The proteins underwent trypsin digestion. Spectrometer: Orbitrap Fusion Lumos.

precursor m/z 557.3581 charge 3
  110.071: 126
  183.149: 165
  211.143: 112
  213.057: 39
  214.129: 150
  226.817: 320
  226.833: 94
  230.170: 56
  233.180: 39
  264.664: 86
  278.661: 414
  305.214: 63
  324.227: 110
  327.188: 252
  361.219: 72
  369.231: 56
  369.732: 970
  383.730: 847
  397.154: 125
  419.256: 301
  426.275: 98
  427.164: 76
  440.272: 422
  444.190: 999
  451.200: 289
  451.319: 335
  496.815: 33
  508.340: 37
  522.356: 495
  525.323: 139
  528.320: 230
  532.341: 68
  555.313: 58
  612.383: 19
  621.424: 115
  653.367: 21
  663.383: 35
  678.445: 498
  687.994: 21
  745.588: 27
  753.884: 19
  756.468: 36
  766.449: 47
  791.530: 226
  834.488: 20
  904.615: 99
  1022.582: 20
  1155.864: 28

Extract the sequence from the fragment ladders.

The 3+ precursor at m/z 557.3581 corresponds to a neutral mass of 1669.052 Da.

y series, C-terminal residue first, counted from water plus a proton (19.018):
y1 451.319: +432.301 = K(+304.21)
y2 522.356: +71.037 = A
y3 621.424: +99.068 = V
y4 678.445: +57.021 = G
y5 791.530: +113.085 = L/I
y6 904.615: +113.085 = L/I
MH+ - last y ion: 765.44 = residues not identified by this step

The b ions, taken from the N-terminus, build up from a proton (1.007):
b1 419.256: +418.249 = N with the terminal +304.21
b3 653.367: +234.111 = possibly A + Y, or F + S, or H + P
b4 766.449: +113.082 = L/I

Partial sequence: [+304.2071]-N{234.111}LLLGVAK[+304.2071]. Leu and Ile weigh the same, so both are written L.

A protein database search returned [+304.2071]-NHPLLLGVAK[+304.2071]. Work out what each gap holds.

234.111 = HP (calculated 234.112)
Peptide mass: 1669.054 Da (calculated).

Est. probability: 99%
Fragment ions:
imm. H 110.071
int. PL-CO 183.149
int. PL 211.143
b2++ 278.661
cleaved tag 305.214
int. PLL 324.227
b3++ 327.188
b4++ 383.730
b1 419.256
b5++ 440.272
y1 451.319
b6++ 496.815
y2 522.356
b7++ 525.323
a2 528.320
y3 621.424
b3 653.367
y4 678.445
b4 766.449
y5 791.530
y6 904.615